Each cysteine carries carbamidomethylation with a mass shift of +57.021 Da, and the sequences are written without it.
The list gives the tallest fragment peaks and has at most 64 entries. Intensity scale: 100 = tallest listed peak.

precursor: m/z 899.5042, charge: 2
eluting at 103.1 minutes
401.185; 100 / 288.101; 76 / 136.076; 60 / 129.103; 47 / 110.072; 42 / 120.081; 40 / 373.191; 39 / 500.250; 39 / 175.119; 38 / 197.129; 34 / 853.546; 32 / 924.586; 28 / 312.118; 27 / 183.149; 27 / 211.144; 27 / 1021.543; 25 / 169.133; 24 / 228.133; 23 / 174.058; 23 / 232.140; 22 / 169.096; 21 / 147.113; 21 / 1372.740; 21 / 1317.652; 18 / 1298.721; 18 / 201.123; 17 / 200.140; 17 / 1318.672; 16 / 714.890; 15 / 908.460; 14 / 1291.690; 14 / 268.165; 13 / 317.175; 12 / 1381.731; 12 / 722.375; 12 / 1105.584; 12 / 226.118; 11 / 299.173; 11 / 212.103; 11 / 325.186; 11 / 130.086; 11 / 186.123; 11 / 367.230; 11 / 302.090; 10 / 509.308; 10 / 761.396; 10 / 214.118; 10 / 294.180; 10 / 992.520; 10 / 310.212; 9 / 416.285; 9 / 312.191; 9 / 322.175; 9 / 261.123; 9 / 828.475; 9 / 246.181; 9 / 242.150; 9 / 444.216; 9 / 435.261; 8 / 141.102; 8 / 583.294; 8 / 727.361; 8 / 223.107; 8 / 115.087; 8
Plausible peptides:
  [Acetyl]-MNIVTCIAPINIAVVK (0.99)
Theoretical neutral mass: 1796.9892 Da
Precursor error: +2.6 ppm
Explained intensity: 37%
Protein match: Diphosphomevalonate decarboxylase (725817, A0A7M7FYR1)
Position in protein: 1-16
Organism: Apis mellifera
Observed mass: 1796.994 Da
Annotated peaks: 129.103 = y1-H2O; 130.086 = y1-NH3; 147.113 = y1; 174.058 = b1; 246.181 = y2; 288.101 = b2; 299.173 = int NIA; 325.186 = int PIN; 373.191 = a3; 401.185 = b3; 416.285 = y4; 500.250 = b4; 509.308 = int PINIA; 583.294 = b5-H2O; 853.546 = y8; 924.586 = y9

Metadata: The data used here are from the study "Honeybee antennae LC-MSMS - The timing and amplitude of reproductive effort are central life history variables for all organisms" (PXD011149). Sample from Apis mellifera. Digest: trypsin. Spectra were acquired on Q Exactive.